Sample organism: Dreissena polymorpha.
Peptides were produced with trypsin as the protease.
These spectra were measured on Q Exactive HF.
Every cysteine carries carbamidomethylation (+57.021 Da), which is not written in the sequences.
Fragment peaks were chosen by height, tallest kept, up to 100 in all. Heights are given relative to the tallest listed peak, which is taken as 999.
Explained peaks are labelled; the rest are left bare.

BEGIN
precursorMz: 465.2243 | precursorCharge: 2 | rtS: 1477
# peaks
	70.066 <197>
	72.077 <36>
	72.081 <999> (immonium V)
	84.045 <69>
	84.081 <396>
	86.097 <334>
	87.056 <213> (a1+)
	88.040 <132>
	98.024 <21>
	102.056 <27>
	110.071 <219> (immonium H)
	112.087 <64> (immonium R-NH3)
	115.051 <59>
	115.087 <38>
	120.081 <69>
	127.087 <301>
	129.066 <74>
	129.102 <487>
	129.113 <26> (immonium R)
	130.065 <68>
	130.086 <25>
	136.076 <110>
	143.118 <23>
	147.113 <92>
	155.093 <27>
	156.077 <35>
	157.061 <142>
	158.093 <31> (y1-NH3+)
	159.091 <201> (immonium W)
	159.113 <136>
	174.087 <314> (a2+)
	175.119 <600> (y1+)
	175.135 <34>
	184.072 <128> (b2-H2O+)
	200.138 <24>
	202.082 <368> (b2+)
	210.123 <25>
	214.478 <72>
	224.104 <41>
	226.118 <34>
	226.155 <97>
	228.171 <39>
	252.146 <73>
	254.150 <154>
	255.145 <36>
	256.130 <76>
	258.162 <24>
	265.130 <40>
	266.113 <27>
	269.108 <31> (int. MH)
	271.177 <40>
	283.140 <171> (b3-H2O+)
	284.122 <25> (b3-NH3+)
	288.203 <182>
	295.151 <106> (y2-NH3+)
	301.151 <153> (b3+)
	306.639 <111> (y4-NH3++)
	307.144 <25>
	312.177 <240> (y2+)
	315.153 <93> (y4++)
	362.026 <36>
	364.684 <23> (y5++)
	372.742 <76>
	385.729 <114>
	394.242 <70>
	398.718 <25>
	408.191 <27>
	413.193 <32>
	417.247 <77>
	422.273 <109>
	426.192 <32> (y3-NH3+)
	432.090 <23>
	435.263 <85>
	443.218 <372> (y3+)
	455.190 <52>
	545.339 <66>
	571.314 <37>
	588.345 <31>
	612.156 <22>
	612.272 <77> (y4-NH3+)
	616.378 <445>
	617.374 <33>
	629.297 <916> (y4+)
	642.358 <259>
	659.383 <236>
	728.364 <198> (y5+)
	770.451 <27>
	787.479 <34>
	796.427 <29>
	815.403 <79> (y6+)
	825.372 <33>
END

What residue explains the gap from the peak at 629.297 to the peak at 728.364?
Taking the difference yields 99.067, in agreement with valine (V), residue mass 99.068.

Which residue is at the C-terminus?
The residue is arginine (R).

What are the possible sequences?
* NSVWMHR (0.99)